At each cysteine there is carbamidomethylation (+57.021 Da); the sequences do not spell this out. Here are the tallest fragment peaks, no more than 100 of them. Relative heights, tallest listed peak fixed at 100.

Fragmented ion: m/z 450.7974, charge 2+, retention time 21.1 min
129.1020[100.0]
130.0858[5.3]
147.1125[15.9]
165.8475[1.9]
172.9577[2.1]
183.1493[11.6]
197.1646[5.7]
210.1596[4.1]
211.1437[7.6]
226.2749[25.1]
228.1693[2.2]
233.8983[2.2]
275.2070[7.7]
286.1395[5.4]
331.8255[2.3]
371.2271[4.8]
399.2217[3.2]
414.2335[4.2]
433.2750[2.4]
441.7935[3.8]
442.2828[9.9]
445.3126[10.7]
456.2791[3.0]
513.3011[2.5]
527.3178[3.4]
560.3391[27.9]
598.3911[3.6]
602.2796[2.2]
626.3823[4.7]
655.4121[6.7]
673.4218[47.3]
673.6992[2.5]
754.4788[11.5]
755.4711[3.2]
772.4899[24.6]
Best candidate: KVLN[+0.9840]GLKK
Match probability: 99%
Calculated mass: 899.5804 Da; Precursor mass error: -0.2 ppm; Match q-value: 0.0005; Taxon: Chlamydomonas reinhardtii; Order not shown by the fragments: none
Fragment ions:
y1	147.1125
y2	275.2070
y4	445.3126
y5	560.3391
y6	673.4218
y7	772.4899
b2	228.1693
b4	456.2791
b5	513.3011
b6	626.3823
b7	754.4788
y1-H2O	129.1020
y1-NH3	130.0858
y7-NH3	755.4711
b2-H2O	210.1596
b2-NH3	211.1437
a6	598.3911
precursor-H2O(2+)	441.7935
precursor-NH3(2+)	442.2828
internal LN[+0.9840]G	286.1395
internal LN[+0.9840]GL	399.2217
internal N[+0.9840]GLK	414.2335

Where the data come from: Organisms in this study: Synechocystis sp. PCC 6803 and Chlamydomonas reinhardtii. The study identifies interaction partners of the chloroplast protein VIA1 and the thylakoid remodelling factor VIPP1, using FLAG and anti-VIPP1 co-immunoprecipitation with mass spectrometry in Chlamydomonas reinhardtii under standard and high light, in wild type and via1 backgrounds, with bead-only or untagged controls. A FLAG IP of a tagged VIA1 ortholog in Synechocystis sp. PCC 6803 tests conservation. Sample details: extract: co-immunoprecipitation eluate, in-gel trypsin digest. Peptides were produced with trypsin as the protease. Fragmentation technique: HCD.